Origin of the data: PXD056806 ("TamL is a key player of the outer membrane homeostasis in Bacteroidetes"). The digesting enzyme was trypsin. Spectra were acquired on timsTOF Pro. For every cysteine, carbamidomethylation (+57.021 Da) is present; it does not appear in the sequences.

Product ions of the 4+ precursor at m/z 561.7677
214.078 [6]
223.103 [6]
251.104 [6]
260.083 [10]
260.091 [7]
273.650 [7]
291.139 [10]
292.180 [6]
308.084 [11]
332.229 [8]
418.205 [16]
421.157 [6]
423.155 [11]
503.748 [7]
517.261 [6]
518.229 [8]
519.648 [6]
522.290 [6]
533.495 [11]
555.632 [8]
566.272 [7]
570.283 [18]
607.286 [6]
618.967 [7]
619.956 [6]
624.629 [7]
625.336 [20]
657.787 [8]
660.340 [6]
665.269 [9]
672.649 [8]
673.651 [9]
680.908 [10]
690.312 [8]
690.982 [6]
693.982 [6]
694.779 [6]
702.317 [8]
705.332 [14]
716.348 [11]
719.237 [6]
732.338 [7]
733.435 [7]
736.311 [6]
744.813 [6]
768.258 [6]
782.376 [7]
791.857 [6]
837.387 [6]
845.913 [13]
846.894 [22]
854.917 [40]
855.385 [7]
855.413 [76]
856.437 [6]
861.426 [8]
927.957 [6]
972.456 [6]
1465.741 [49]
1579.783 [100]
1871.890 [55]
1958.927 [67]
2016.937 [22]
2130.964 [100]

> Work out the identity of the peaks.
{"y3": 418.205, "y4^2": 273.650, "y10^2": 625.336, "y12": 1465.741, "y13": 1579.783, "y14^2": 854.917, "y14^3": 570.283, "y15": 1871.890, "y15^3": 624.629, "y16": 1958.927, "y17^3": 672.649, "y18": 2130.964, "y18^4": 533.495, "b6": 665.269, "y14-H2O^2": 845.913, "b5-H2O": 518.229, "int SY": 251.104, "int N[+0.9840]GSY": 423.155, "y14^2 iso1": 855.413}

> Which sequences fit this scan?
- IN[+0.9840]GSYENSESFRDVVKNER, 0.95